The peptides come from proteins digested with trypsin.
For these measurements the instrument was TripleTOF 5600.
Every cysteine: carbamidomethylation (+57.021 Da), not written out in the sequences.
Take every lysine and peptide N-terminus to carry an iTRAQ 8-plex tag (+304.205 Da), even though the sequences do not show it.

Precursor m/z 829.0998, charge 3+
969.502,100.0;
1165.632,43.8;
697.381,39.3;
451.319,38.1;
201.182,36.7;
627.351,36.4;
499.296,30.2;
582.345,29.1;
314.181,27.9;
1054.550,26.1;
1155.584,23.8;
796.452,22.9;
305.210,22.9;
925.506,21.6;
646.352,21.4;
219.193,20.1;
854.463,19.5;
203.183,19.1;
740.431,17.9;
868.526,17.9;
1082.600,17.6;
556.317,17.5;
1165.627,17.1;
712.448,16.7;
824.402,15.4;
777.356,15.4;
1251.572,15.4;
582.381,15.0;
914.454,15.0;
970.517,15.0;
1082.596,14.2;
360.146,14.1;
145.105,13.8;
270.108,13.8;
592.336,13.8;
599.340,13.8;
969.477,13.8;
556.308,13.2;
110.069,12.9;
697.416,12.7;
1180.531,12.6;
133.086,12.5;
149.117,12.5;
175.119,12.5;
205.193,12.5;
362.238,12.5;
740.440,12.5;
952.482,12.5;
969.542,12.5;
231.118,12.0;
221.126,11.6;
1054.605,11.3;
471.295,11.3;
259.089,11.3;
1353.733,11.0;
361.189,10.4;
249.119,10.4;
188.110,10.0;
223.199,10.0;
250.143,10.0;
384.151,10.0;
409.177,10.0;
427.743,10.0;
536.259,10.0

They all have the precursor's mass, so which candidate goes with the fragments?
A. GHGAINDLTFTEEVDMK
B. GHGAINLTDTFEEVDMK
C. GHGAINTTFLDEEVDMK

Answer: A

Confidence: almost certain
Marked peaks:
b7: 969.502
y3: 697.381
y1: 451.319
b4: 627.351
b2: 499.296
b4++: 314.181
y6: 1054.550
y7: 1155.584
y4: 796.452
y5: 925.506
b6: 854.463
b3: 556.317
b9-H2O: 1165.627
a5: 712.448
b8: 1082.596
Imm-H: 110.069
b1: 362.238
b5: 740.440
b15++: 952.482
a8: 1054.605
a2: 471.295
b6++: 427.743